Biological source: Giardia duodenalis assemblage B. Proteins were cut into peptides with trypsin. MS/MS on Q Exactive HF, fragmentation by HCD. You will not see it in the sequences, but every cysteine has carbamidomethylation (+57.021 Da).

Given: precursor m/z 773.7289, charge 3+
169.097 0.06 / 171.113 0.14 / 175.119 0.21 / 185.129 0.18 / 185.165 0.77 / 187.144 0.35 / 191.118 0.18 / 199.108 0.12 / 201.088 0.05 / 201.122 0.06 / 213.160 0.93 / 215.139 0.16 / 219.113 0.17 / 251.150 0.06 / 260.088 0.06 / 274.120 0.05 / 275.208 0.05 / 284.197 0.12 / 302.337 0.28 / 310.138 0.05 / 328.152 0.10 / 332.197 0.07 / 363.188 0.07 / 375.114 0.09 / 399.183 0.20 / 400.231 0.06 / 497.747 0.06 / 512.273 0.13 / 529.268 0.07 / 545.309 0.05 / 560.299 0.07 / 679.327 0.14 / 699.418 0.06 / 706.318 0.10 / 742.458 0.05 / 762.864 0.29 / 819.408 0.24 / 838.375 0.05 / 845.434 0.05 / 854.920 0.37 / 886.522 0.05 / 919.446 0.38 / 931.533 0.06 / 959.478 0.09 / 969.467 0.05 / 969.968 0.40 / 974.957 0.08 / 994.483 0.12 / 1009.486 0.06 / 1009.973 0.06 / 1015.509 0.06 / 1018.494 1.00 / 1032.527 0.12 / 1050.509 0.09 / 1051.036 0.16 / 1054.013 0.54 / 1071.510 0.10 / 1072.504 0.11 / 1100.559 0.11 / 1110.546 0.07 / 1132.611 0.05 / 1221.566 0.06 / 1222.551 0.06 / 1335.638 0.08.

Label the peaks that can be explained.
169.097 [int(AP)], 171.113 [int(PT-CO)], 175.119 [y1], 185.129 [int(LA)], 185.165 [a2], 199.108 [int(PT)], 201.088 [int(EA)], 201.122 [int(IS)], 213.160 [b2], 284.197 [b3], 310.138 [int(PTE-H2O)], 328.152 [int(PTE)], 497.747 [y7++], 512.273 [int(PTEAI)], 679.327 [y17+++], 706.318 [y11++], 762.864 [y12++], 819.408 [y13++], 838.375 [y6], 854.920 [y14++], 919.446 [y15++], 969.968 [y16++], 994.483 [y7], 1009.486 [y17-H2O++], 1009.973 [y17-NH3++], 1018.494 [y17++], 1054.013 [y18++], 1110.546 [y19++]

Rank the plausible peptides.
VLAPTEAIISTNDRYWQGER [99%]